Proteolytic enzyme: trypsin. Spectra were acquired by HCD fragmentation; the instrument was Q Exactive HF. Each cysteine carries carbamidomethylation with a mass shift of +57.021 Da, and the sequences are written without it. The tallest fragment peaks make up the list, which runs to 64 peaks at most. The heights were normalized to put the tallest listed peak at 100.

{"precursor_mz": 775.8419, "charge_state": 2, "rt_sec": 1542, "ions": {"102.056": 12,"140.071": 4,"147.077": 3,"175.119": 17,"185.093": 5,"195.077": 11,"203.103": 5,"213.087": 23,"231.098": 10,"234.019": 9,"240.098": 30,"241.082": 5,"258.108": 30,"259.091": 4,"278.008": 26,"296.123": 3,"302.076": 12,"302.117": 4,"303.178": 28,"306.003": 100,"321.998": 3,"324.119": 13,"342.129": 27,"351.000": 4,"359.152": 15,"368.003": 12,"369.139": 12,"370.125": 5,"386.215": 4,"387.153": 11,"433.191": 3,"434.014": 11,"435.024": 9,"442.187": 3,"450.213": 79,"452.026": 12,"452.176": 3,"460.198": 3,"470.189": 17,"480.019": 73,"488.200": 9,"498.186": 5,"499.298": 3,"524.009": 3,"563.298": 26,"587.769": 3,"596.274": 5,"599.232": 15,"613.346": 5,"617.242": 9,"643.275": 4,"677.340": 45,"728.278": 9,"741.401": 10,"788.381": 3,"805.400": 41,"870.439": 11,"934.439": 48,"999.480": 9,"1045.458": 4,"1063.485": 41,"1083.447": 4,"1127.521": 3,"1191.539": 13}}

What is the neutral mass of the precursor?
The m/z less the proton mass (1.00728), all multiplied by 2, is 1549.669 Da.

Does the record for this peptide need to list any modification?
Yes, list oxidation on M10.

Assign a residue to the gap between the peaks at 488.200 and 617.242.
Measured gap 129.042 versus residue mass 129.043: a match to glutamate (E).

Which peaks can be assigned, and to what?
{"y1 +R": 175.119, "y2 +Q": 303.178, "y3 +M(+15.99)": 450.213, "y4 +I": 563.298, "y5 +N": 677.340, "y6 +Q": 805.400, "y7 +E": 934.439, "y8 +E": 1063.485, "y9 +Q": 1191.539, "y9²⁺": 596.274, "b2 +ET": 231.098, "b4 +EQ": 488.200, "b5 +E": 617.242, "y3-CH4SO": 386.215, "y3-NH3": 433.191, "y4-CH4SO": 499.298, "y5-CH4SO": 613.346, "y6-CH4SO": 741.401, "y7-CH4SO": 870.439, "y8-CH4SO": 999.480, "b2-H2O": 213.087, "b3-H2O": 342.129, "b4-H2O": 470.189, "b5-H2O": 599.232, "b6-H2O": 728.278, "a1": 102.056, "a2": 203.103, "internal-EQ-H2O": 240.098, "internal-EE-H2O": 241.082, "internal-EQ": 258.108, "internal-EE": 259.091, "internal-EQE-H2O": 369.139, "internal-EQE": 387.153}

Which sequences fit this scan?
ETEQEEQNIM(+15.99)QR
How sure: 99%

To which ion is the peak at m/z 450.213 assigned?
The m/z 450.213 peak is y3, meaning the last 3 residues (MQR), charge 1+.

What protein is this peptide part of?
E3 ubiquitin-protein ligase UPL1 (UPL1, Q8GY23), residues 3136 to 3147 (shared; other genes: 4).